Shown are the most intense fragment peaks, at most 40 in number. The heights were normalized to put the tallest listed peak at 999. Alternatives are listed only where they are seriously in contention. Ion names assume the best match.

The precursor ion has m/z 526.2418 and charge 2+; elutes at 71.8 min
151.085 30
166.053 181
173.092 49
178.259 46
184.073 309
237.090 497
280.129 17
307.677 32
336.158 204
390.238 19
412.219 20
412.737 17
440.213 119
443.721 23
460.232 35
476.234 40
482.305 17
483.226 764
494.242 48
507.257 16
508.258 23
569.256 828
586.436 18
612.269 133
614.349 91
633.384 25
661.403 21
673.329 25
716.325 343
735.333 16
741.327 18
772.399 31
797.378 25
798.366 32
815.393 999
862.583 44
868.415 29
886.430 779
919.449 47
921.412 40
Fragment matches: 166.053 = y1 | 173.092 = y2-CH4SO | 237.090 = y2 | 336.158 = y3 | 412.219 = a4 | 440.213 = b4 | 483.226 = y4 | 494.242 = precursor-CH4SO++ | 569.256 = b5 | 612.269 = y5 | 716.325 = b6 | 797.378 = b7-H2O | 798.366 = b7-NH3 | 815.393 = b7 | 868.415 = b8-H2O | 886.430 = b8
Top hit: DPNLEFVAM(ox)
Match confidence: 99%
Competing matches: none in contention
PTMs: oxidation on M9
Chemical formula: C46H70N10O16S
Error: -0.1 ppm
Share of listed intensity explained: 83%
Protein match: GTP-binding nuclear protein Ran (RAN, P62826)
Protein positions: 171-179
Organism: Homo sapiens
Measured neutral mass: 1050.469 Da
Stretches of unproven order: D1-L4

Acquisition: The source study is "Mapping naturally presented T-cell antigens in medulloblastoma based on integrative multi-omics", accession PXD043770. Species sampled: Homo sapiens. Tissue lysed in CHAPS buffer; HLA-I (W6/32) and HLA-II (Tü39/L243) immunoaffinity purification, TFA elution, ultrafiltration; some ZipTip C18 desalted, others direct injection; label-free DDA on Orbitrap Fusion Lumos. Sample conditions: material: brain tumor tissue; clinical group: medulloblastoma; extract: HLA class I immunoprecipitation (W6/32). Peptides analyzed as is, no protease digest. Tandem mass spectra were obtained on Orbitrap Fusion Lumos by means of CID fragmentation.